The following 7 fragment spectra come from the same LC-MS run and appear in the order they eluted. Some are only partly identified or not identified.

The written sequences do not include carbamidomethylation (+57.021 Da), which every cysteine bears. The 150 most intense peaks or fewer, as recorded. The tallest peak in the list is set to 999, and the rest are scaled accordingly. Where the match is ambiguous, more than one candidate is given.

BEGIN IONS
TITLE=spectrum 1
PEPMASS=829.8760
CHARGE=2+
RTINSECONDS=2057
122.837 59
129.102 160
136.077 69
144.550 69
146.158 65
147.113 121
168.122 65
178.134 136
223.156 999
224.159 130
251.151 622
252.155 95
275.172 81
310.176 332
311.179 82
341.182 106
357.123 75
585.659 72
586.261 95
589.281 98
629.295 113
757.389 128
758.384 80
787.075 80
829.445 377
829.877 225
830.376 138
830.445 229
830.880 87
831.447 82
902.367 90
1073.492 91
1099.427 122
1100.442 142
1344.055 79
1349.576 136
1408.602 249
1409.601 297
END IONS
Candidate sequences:
- HIGYDNSDKGFDYK (0.90)
Intensity explained: 68%; Species: Dicentrarchus labrax; Observed mass: 1657.737 Da; Order not fixed by the main ion series: H1-I2, G3-D5, N6-D8, G10-D12
Labelled peaks: 129.102 (y1-H2O+), 136.077 (Y immonium), 147.113 (y1+), 223.156 (a2+), 224.159 (a2+ M+1), 251.151 (b2+), 252.155 (b2+ M+1), 310.176 (y2+), 311.179 (y2+ M+1), 586.261 (b5+), 629.295 (y5+), 757.389 (y6+), 829.877 (p++), 830.376 (p++ M+1), 830.880 (p++ M+2), 902.367 (b8+), 1073.492 (y9+), 1349.576 (b12+), 1408.602 (y12+), 1409.601 (y12+ M+1)

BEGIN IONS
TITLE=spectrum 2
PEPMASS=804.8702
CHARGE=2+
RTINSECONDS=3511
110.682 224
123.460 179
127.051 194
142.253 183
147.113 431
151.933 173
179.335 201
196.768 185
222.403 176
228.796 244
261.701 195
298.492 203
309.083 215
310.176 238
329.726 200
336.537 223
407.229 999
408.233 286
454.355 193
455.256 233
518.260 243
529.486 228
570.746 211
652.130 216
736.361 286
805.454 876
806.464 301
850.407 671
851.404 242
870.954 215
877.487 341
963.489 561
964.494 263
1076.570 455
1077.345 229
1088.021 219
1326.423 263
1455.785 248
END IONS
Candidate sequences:
- GDECALLNNSQPYK (0.99)
Intensity explained: 42%; Observed mass: 1607.726 Da; Order not fixed by the main ion series: G1-A5, N9-Q11
Labelled peaks: 147.113 (y1+), 310.176 (y2+), 407.229 (y3+), 408.233 (y3+ M+1), 518.260 (y4-NH3+), 736.361 (y6+), 850.407 (y7+), 851.404 (y7+ M+1), 963.489 (y8+), 964.494 (y8+ M+1), 1076.570 (y9+)

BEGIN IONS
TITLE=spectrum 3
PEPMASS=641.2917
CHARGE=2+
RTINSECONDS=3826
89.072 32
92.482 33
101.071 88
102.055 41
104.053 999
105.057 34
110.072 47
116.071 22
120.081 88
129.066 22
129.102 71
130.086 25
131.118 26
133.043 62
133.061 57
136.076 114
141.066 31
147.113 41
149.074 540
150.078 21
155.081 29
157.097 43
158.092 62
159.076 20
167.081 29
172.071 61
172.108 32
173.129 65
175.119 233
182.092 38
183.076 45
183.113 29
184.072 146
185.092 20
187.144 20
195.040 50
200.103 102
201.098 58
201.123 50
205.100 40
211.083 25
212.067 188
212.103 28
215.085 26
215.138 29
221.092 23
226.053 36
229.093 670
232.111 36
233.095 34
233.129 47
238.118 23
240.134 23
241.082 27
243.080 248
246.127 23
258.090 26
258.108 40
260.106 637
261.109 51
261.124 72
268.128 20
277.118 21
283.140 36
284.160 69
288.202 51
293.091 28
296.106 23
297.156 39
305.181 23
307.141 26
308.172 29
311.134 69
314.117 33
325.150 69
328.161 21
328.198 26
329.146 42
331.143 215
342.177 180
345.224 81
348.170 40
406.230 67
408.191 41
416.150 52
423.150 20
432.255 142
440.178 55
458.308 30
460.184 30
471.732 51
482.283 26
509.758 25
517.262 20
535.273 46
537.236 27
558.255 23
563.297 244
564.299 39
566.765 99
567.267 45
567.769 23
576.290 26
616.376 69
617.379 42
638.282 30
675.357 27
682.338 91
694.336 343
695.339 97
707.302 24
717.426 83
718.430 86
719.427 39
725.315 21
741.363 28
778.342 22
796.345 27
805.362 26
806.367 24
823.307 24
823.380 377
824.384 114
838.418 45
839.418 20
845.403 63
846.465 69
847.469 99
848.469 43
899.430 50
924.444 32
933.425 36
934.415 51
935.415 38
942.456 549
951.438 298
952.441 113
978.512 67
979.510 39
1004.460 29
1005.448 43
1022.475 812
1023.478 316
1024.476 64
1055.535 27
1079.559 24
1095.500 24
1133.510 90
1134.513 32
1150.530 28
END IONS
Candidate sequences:
- QMAMMEQEKR (0.65)
Observed mass: 1280.569 Da
Labelled peaks: 101.071 (a1+), 102.055 (E immonium), 104.053 (M immonium), 105.057 (M immonium M+1), 158.092 (y1-NH3+), 175.119 (y1+), 232.111 (a2+), 243.080 (b2-NH3+), 260.106 (b2+), 261.109 (b2+ M+1), 314.117 (b3-NH3+), 331.143 (b3+), 432.255 (y3+), 933.425 (y7-H2O+), 934.415 (y7-NH3+), 935.415 (y7-NH3+ M+1), 951.438 (y7+), 952.441 (y7+ M+1), 1004.460 (y8-H2O+), 1005.448 (y8-NH3+), 1022.475 (y8+), 1023.478 (y8+ M+1), 1024.476 (y8+ M+2)

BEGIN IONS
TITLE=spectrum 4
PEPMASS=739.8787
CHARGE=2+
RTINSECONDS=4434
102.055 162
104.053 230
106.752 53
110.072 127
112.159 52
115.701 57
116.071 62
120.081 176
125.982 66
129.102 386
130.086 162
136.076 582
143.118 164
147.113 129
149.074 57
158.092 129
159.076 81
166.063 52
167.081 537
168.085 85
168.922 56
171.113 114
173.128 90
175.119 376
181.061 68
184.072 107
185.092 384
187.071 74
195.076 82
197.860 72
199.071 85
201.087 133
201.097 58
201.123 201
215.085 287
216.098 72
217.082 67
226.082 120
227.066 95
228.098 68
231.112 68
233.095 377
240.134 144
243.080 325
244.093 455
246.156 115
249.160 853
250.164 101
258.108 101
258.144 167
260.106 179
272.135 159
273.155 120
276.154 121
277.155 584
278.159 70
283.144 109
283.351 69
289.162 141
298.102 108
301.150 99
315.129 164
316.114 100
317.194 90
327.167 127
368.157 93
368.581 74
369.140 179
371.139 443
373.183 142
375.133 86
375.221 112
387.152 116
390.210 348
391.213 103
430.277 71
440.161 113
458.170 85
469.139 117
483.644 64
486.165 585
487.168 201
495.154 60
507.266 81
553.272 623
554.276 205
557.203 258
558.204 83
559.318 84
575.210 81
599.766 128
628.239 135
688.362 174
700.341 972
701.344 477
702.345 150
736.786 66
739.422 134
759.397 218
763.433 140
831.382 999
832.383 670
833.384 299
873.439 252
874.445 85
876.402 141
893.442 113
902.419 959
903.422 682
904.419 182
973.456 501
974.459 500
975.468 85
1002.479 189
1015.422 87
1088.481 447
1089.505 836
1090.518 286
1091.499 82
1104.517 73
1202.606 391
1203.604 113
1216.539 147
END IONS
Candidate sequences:
- IYLSENAEELAAR (0.99)
Intensity explained: 30%; Species: Dicentrarchus labrax; Observed mass: 1477.743 Da; Order not fixed by the main ion series: I1-Y2
Labelled peaks: 102.055 (E immonium), 136.076 (Y immonium), 158.092 (y1-NH3+), 175.119 (y1+), 246.156 (y2+), 249.160 (a2+), 250.164 (a2+ M+1), 277.155 (b2+), 278.159 (b2+ M+1), 315.129 (int(ENA)), 317.194 (y3+), 430.277 (y4+), 559.318 (y5+), 688.362 (y6+), 759.397 (y7+), 873.439 (y8+), 874.445 (y8+ M+1), 902.419 (b8-H2O+), 903.422 (b8-H2O+ M+1), 904.419 (b8-H2O+ M+2), 1002.479 (y9+), 1089.505 (y10+), 1090.518 (y10+ M+1), 1202.606 (y11+), 1203.604 (y11+ M+1)
Apparently also in the isolation window: EMQDAAMFYTNR, charge 2, m/z 738.82; its peaks: 289.162 (y2+), 390.210 (y3+), 553.272 (y4+), 575.210 (b5+), 700.341 (y5+), 831.382 (y6+), 973.456 (y8+), 1088.481 (y9+), 1216.539 (y10+)

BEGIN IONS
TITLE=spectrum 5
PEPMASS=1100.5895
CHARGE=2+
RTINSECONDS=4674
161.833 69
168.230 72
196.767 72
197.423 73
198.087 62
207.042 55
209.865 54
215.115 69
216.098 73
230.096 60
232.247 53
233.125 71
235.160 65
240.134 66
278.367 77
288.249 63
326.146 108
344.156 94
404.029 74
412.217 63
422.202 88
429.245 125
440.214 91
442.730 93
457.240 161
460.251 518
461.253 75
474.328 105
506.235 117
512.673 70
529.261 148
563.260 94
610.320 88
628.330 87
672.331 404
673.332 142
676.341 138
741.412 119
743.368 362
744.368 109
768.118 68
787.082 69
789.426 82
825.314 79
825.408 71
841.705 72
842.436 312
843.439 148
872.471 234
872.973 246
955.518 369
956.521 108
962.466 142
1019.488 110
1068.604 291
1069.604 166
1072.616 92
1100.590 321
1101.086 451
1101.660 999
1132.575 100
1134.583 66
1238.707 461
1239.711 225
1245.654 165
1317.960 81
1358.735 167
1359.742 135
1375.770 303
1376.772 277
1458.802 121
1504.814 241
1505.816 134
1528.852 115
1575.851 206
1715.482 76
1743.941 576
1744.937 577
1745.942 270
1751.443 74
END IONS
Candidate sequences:
- AGSQLPAAEHGIIIVAPDTSPR (0.99)
Intensity explained: 71%; Species: Dicentrarchus labrax; Observed mass: 2199.164 Da; Order not fixed by the main ion series: A1-S3, P6-A7, P17-D18, T19-R22
Labelled peaks: 198.087 (b3-H2O+), 216.098 (b3+), 240.134 (int(PAA)), 326.146 (b4-H2O+), 344.156 (b4+), 429.245 (a5+), 440.214 (b5-NH3+), 457.240 (b5+), 460.251 (y4+), 461.253 (y4+ M+1), 506.235 (int(PAAEH)), 563.260 (int(PAAEHG)), 672.331 (y6+), 673.332 (y6+ M+1), 743.368 (y7+), 744.368 (y7+ M+1), 825.408 (b9+), 842.436 (y8+), 843.439 (y8+ M+1), 872.471 (y17++), 872.973 (y17++ M+1), 955.518 (y9+), 956.521 (y9+ M+1), 962.466 (b10+), 1019.488 (b11+), 1068.604 (y10+), 1069.604 (y10+ M+1), 1100.590 (p++), 1101.086 (p++ M+1), 1132.575 (b12+), 1238.707 (y12+), 1239.711 (y12+ M+1), 1245.654 (b13+), 1358.735 (b14+), 1359.742 (b14+ M+1), 1375.770 (y13+), 1376.772 (y13+ M+1), 1504.814 (y14+), 1505.816 (y14+ M+1), 1528.852 (b16+), 1575.851 (y15+), 1743.941 (y17+), 1744.937 (y17+ M+1), 1745.942 (y17+ M+2)

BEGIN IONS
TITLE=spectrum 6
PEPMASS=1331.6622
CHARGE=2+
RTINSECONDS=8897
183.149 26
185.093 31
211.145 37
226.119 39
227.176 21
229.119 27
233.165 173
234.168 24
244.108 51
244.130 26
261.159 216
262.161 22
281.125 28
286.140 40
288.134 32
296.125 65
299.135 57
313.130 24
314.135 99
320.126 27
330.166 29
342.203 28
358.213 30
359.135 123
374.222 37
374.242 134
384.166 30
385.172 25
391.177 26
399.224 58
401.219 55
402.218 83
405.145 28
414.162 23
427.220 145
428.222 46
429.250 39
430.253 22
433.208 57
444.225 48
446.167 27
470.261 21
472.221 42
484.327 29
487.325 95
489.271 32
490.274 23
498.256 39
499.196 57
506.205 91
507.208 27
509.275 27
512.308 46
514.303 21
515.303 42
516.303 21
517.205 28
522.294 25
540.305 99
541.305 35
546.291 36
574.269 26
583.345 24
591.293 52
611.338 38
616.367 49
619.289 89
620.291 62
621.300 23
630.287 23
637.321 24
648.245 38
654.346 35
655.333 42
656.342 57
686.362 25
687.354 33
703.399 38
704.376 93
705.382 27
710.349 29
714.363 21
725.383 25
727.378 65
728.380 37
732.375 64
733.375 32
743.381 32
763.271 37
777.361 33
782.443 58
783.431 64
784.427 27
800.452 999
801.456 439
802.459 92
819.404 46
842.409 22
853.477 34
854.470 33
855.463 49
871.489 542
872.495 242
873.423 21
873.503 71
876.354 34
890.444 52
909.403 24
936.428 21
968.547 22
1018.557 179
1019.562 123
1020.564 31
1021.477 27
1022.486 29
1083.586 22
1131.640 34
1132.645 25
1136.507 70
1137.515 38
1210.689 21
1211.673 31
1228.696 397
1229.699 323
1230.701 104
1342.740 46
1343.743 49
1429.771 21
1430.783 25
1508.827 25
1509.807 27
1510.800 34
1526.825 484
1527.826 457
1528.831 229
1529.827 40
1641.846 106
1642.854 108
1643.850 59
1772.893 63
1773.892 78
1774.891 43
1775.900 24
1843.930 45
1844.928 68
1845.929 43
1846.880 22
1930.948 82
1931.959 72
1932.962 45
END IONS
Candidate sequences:
- FIIDGWSAMDPSNPLFAPSELLNK (0.99)
Intensity explained: 82%; Species: Dicentrarchus labrax; Observed mass: 2661.310 Da; Order not fixed by the main ion series: F1-I2, L21-K24
Labelled peaks: 183.149 (int(PL-CO)), 185.093 (int(PS)), 211.145 (int(PL)), 227.176 (int(II)), 229.119 (int(ID)), 233.165 (a2+), 234.168 (a2+ M+1), 244.108 (int(GW)), 244.130 (y2-NH3+), 261.159 (b2+), 262.161 (b2+ M+1), 281.125 (int(PSN-H2O)), 286.140 (int(IDG)), 296.125 (int(PSE-H2O)), 299.135 (int(PSN)), 314.135 (int(PSE)), 330.166 (int(SEL)), 342.203 (int(IID)), 358.213 (int(PLF)), 359.135 (int(DGW)), 374.242 (b3+), 385.172 (int(APSE)), 399.224 (int(IIDG)), 405.145 (int(SAMD)), 414.162 (int(DPSN)), 427.220 (int(PSEL)), 428.222 (int(PSEL) M+1), 429.250 (int(PLFA)), 430.253 (int(PLFA) M+1), 446.167 (int(DGWS)), 470.261 (int(ELLN)), 472.221 (int(IDGW)), 487.325 (y4+), 489.271 (b4+), 509.275 (int(PSNPL)), 540.305 (int(PSELL)), 541.305 (int(PSELL) M+1), 546.291 (b5+), 616.367 (y5+), 654.346 (int(PSELLN)), 656.342 (int(PSNPLF)), 703.399 (y6+), 704.376 (a6+), 705.382 (a6+ M+1), 714.363 (b6-H2O+), 732.375 (b6+), 733.375 (b6+ M+1), 782.443 (y7-H2O+), 783.431 (y7-NH3+), 800.452 (y7+), 801.456 (y7+ M+1), 802.459 (y7+ M+2), 819.404 (b7+), 853.477 (y8-H2O+), 871.489 (y8+), 872.495 (y8+ M+1), 873.503 (y8+ M+2), 890.444 (b8+), 1018.557 (y9+), 1019.562 (y9+ M+1), 1020.564 (y9+ M+2), 1021.477 (b9+), 1022.486 (b9+ M+1), 1131.640 (y10+), 1132.645 (y10+ M+1), 1136.507 (b10+), 1137.515 (b10+ M+1), 1210.689 (y11-H2O+), 1211.673 (y11-NH3+), 1228.696 (y11+), 1229.699 (y11+ M+1), 1230.701 (y11+ M+2), 1342.740 (y12+), 1343.743 (y12+ M+1), 1429.771 (y13+), 1430.783 (y13+ M+1), 1509.807 (y14-NH3+), 1510.800 (y14-NH3+ M+1), 1526.825 (y14+), 1527.826 (y14+ M+1), 1528.831 (y14+ M+2), 1529.827 (y14+ M+3), 1641.846 (y15+), 1642.854 (y15+ M+1), 1643.850 (y15+ M+2), 1772.893 (y16+), 1773.892 (y16+ M+1), 1774.891 (y16+ M+2), 1775.900 (y16+ M+3), 1843.930 (y17+), 1844.928 (y17+ M+1), 1845.929 (y17+ M+2), 1930.948 (y18+), 1931.959 (y18+ M+1), 1932.962 (y18+ M+2)

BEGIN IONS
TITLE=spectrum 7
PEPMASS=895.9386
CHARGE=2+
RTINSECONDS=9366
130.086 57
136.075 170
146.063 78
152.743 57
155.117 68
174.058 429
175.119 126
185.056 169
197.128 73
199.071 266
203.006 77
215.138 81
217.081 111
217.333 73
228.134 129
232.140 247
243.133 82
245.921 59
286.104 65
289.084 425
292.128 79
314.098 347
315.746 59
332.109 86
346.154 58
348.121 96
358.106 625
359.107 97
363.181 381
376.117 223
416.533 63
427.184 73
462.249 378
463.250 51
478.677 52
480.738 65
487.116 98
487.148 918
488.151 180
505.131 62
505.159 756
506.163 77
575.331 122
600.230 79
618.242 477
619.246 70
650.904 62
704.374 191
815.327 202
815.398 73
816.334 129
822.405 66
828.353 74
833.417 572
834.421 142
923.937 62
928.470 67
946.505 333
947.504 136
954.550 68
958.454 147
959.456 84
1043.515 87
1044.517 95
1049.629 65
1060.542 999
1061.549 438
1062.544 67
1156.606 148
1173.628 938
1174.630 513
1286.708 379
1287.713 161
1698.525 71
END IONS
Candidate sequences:
- (ac)-MDSEILNIEEIVMGR (0.99)
Intensity explained: 84%; Species: Dicentrarchus labrax; Observed mass: 1789.863 Da; Order not fixed by the main ion series: none
Labelled peaks: 146.063 (a1+), 174.058 (b1+), 175.119 (y1+), 199.071 (int(SE-H2O)), 215.138 (int(EI-CO)), 217.081 (int(SE)), 228.134 (int(LN)), 232.140 (y2+), 243.133 (int(EI)), 289.084 (b2+), 314.098 (int(DSE-H2O)), 332.109 (int(DSE)), 346.154 (y3-NH3+), 348.121 (a3+), 358.106 (b3-H2O+), 359.107 (b3-H2O+ M+1), 363.181 (y3+), 376.117 (b3+), 462.249 (y4+), 463.250 (y4+ M+1), 487.148 (b4-H2O+), 488.151 (b4-H2O+ M+1), 505.159 (b4+), 506.163 (b4+ M+1), 575.331 (y5+), 600.230 (b5-H2O+), 618.242 (b5+), 619.246 (b5+ M+1), 704.374 (y6+), 833.417 (y7+), 834.421 (y7+ M+1), 946.505 (y8+), 947.504 (y8+ M+1), 958.454 (b8+), 959.456 (b8+ M+1), 1043.515 (y9-NH3+), 1044.517 (y9-NH3+ M+1), 1060.542 (y9+), 1061.549 (y9+ M+1), 1062.544 (y9+ M+2), 1156.606 (y10-NH3+), 1173.628 (y10+), 1174.630 (y10+ M+1), 1286.708 (y11+), 1287.713 (y11+ M+1)

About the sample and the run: Origin (species): Dicentrarchus labrax. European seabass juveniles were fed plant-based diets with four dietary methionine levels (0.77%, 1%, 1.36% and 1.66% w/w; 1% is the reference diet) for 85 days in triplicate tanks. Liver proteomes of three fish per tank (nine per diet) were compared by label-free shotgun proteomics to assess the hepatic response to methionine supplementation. Conditions of this sample: material: liver; time: 85 days of feeding. Digestion: trypsin. What were the spectra measured on? Q Exactive.